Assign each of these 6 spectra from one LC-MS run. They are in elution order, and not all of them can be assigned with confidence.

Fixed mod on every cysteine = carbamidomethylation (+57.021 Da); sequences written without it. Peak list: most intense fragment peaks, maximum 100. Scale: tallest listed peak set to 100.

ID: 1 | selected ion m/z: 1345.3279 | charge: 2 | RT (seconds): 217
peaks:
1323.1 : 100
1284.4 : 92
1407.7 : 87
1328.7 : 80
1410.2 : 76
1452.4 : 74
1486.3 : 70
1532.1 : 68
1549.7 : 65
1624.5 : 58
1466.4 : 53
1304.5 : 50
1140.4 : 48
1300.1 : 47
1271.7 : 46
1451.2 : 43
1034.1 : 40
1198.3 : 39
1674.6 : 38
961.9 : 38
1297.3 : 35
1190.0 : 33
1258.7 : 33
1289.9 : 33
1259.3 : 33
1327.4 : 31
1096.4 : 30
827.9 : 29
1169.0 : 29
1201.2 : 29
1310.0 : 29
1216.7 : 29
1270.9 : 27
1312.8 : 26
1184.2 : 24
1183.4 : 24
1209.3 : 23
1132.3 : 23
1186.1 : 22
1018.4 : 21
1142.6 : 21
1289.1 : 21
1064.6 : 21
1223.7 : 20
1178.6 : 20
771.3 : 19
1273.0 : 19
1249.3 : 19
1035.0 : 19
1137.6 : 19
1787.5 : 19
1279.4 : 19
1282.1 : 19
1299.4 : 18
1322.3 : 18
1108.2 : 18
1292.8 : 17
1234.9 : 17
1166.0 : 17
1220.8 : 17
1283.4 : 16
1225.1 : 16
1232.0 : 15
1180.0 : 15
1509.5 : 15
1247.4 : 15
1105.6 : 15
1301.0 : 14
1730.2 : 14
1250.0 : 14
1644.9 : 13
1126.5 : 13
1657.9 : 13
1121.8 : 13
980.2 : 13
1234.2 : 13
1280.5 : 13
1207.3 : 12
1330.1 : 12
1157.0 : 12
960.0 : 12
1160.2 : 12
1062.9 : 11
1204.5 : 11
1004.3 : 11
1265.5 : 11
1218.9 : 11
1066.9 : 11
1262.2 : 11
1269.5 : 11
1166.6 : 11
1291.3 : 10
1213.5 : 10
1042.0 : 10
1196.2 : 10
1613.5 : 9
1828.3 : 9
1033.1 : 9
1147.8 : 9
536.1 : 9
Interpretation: none found

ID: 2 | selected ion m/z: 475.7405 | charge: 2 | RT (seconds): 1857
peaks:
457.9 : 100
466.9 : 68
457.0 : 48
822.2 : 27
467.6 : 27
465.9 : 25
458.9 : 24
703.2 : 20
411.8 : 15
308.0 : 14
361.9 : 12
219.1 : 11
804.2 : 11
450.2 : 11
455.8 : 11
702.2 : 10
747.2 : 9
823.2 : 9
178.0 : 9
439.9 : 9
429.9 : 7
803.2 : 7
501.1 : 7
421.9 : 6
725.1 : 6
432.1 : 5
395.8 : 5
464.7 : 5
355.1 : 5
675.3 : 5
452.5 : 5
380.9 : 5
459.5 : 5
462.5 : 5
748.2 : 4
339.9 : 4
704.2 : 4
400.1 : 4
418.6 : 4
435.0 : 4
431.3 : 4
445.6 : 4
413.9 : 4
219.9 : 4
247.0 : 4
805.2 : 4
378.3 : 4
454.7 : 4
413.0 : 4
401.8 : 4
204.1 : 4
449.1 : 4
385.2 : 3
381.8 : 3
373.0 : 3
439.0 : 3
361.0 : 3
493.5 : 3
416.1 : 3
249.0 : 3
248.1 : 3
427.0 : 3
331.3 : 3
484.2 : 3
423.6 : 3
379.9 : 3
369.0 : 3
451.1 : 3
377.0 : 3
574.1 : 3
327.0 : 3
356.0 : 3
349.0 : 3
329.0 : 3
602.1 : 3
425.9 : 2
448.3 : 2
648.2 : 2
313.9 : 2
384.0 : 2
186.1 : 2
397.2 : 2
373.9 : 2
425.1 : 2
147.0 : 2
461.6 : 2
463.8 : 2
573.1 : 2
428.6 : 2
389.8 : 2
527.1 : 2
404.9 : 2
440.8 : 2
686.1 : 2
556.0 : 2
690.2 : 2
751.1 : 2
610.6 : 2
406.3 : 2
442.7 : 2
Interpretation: KPCDFVGK
Conf.: 50%
Lower-ranked matches: none found
Marked peaks: 147.0 (y1), 369.0 (b3-NH3), 411.8 (y7++), 450.2 (y4), 451.1 (y4 isotope), 466.9 (p-H2O++), 467.6 (p-NH3++), 501.1 (b4), 648.2 (b5), 725.1 (y6), 747.2 (b6), 748.2 (b6 isotope), 804.2 (b7), 822.2 (y7), 823.2 (y7 isotope)

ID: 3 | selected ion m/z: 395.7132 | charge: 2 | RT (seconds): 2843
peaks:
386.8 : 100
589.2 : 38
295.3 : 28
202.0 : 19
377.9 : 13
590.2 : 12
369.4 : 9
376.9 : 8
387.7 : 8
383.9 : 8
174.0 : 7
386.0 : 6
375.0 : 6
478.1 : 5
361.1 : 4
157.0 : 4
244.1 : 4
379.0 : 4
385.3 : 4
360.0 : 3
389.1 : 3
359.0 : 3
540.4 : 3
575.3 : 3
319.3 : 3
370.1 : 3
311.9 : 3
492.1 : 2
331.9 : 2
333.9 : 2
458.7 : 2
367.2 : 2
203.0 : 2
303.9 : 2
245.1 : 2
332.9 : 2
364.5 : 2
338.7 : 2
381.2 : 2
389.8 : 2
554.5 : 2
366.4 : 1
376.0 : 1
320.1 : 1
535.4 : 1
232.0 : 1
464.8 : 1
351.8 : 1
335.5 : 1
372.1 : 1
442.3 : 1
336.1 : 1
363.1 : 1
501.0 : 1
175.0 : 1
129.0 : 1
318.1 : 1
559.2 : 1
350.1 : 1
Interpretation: NSPLFGR
Conf.: 85%
Lower-ranked matches: none found
Residues whose order the peaks leave open: N1-S2, L4-R7
Marked peaks: 157.0 (y1-H2O), 174.0 (a2), 202.0 (b2), 295.3 (y5++), 361.1 (y3-H2O), 386.8 (p-H2O++), 492.1 (y4), 589.2 (y5), 590.2 (y5 isotope)

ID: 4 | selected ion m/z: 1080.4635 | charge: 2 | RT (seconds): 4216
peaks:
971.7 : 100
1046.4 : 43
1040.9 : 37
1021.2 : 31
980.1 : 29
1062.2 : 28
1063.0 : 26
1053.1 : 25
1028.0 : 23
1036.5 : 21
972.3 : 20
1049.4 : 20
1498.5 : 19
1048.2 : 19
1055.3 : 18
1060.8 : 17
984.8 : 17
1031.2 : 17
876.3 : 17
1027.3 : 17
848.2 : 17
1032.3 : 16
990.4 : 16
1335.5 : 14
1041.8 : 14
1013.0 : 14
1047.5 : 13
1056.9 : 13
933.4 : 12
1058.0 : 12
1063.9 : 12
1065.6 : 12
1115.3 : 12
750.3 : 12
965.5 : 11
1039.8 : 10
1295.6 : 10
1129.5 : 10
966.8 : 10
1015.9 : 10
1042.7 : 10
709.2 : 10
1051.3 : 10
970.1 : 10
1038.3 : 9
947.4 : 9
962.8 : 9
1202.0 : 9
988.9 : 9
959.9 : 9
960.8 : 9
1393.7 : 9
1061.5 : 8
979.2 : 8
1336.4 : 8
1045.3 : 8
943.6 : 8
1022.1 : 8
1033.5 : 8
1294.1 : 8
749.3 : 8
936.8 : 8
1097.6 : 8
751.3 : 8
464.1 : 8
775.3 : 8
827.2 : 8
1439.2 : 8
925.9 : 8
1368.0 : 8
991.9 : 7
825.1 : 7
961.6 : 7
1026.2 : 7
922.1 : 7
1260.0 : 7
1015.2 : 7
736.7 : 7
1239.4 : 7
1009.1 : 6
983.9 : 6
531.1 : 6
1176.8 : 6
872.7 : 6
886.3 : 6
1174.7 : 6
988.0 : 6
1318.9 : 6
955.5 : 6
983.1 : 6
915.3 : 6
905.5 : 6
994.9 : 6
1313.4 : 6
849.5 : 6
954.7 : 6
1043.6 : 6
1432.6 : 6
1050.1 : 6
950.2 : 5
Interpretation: AM[Oxidation]PSCVYCEPTVTALCER
Conf.: 90%
Lower-ranked matches: none found
Residues whose order the peaks leave open: A1-M2, P3-V6, C8-E9, P10-T11, T13-L15, C16-R18
Marked peaks: 464.1 (y3), 749.3 (y6), 825.1 (b7), 848.2 (y7), 971.7 (y16++), 1046.4 (y9), 1047.5 (y9 isotope), 1335.5 (y11), 1336.4 (y11 isotope), 1498.5 (y12)

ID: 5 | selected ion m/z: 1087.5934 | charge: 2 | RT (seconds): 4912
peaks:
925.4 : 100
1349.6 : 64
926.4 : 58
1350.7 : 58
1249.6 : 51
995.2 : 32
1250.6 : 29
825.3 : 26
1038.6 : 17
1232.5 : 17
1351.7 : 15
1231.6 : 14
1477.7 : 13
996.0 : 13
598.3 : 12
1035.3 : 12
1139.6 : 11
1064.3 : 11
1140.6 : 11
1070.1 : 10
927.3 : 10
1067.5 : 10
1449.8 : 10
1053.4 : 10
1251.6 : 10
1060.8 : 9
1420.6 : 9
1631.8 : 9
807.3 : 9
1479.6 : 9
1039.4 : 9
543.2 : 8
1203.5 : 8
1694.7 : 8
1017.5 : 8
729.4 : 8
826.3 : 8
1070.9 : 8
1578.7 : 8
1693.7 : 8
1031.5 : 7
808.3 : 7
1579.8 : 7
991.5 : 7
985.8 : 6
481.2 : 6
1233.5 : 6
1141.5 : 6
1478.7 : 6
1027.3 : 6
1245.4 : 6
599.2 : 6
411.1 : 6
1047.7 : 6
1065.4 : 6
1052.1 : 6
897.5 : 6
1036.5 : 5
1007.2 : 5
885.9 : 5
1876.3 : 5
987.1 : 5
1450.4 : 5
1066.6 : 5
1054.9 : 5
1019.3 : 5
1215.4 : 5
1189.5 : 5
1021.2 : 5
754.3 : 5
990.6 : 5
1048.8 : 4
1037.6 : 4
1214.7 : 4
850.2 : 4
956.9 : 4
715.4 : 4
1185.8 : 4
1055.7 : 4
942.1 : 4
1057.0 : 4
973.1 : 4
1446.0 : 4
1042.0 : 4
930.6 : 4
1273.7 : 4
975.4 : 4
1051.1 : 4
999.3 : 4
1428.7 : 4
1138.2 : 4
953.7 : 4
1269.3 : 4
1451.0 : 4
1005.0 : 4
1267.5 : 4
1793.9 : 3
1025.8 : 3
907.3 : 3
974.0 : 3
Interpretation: GQPVVDTGAPITIPVGEPTLGR
Conf.: 99%
Lower-ranked matches: none found
Residues whose order the peaks leave open: G1-Q2, P3-V5, P10-I11, P14-V15, G16-E17, P18-R22
Marked peaks: 481.2 (b5), 543.2 (y5), 729.4 (y7), 754.3 (b8), 807.3 (b9-H2O), 825.3 (b9), 826.3 (b9 isotope), 925.4 (y9), 926.4 (y9 isotope), 995.2 (y20++), 1017.5 (b11-H2O), 1038.6 (y10), 1039.4 (y10 isotope), 1139.6 (y11), 1231.6 (b13-H2O), 1232.5 (b13-NH3), 1233.5 (b13-NH3 isotope), 1249.6 (b13), 1250.6 (b13 isotope), 1349.6 (y13), 1350.7 (y13 isotope), 1420.6 (y14), 1428.7 (b15-NH3), 1477.7 (y15), 1478.7 (y15 isotope), 1578.7 (y16), 1579.8 (y16 isotope), 1631.8 (b17), 1693.7 (y17), 1694.7 (y17 isotope)

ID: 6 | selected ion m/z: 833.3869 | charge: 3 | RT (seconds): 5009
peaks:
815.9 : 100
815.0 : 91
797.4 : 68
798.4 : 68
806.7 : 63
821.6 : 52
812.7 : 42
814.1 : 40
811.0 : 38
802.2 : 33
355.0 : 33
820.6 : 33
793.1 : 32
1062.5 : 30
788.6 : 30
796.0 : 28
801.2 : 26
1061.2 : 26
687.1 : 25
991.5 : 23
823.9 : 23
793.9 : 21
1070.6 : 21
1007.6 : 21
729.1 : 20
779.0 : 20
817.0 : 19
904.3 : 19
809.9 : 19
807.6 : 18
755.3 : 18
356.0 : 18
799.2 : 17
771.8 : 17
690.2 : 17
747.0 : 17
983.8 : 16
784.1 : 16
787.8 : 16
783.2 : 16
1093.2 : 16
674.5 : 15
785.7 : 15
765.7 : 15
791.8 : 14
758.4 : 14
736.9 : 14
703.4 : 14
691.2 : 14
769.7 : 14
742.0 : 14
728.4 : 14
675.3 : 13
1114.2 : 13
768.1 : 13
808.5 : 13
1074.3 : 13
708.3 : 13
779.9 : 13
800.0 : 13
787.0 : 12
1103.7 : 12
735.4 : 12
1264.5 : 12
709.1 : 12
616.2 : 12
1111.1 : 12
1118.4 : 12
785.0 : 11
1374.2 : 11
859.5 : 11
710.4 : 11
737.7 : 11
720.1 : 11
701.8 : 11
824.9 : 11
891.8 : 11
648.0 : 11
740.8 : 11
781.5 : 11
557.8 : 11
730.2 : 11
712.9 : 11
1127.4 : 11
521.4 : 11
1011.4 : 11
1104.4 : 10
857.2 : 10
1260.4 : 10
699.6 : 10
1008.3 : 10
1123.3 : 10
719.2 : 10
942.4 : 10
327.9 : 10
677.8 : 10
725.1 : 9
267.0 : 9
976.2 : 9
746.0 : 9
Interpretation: no reliable match

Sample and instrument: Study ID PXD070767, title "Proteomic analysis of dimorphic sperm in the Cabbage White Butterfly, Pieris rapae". The sample originates from Pieris rapae rapae. The study characterizes the sperm proteome of the Cabbage White butterfly, comparing fertilizing eupyrene sperm with anucleate apyrene sperm. Sperm morphs were separated by panning from wild-caught adult males, pooled three males per biological replicate (six per morph), and analyzed label-free with technical replicates. Recorded for this sample: health: wild-caught adult male. Digestion: trypsin. Instrument and fragmentation method: Orbitrap Fusion Lumos, CID. Fragments were measured at unit resolution, so match them within 0.5 m/z.